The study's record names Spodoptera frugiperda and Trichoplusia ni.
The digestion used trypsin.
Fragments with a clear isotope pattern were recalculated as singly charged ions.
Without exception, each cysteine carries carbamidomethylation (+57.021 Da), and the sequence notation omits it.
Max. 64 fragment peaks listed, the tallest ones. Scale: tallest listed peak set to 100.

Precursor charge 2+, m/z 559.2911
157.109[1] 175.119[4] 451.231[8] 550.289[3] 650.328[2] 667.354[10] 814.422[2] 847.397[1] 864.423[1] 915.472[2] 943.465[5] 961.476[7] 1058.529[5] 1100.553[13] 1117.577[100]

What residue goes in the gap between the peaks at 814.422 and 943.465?
Observed difference: 129.043. Matching residue: glutamate (E). Residue mass: 129.043.

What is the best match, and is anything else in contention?
RPNALDFER (prob. 99%)

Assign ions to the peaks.
157.109 = y1-H2O+, 175.119 = y1+, 451.231 = y3+, 550.289 = p-H2O++, 650.328 = b6-NH3+, 667.354 = b6+, 814.422 = b7+, 847.397 = y7-NH3+, 864.423 = y7+, 915.472 = a8+, 943.465 = b8+, 961.476 = y8+, 1117.577 = p+